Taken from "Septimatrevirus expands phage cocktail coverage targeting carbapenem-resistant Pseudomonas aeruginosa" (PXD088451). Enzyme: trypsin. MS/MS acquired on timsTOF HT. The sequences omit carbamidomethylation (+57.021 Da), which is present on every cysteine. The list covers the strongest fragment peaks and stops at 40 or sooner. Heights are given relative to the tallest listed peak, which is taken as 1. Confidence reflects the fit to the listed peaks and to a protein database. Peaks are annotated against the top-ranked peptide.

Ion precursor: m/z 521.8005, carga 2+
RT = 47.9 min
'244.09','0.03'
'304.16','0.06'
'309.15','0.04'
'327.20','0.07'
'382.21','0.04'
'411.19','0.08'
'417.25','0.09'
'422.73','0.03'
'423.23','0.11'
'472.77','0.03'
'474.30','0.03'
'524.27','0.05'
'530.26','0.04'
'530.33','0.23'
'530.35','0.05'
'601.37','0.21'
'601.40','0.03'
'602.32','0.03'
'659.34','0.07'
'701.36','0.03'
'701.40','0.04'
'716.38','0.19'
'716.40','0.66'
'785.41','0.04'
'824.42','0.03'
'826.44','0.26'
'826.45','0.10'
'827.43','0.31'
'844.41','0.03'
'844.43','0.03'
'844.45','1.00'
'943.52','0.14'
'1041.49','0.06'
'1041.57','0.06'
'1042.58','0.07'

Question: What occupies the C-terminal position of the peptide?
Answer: Arginine [R].

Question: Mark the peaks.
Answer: 304.16 = y2 +ER, 417.25 = y3 +L, 530.33 = y4 +L, 601.37 = y5 +A, 716.40 = y6 +D, 844.45 = y7 +Q, 422.73 = y7^2, 943.52 = y8 +V, 327.20 = b3 +VVQ, 826.44 = y7-H2O, 827.43 = y7-NH3, 244.09 = int QD

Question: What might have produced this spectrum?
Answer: VVQDALLER, 99%

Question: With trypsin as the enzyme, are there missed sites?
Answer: Zero missed sites.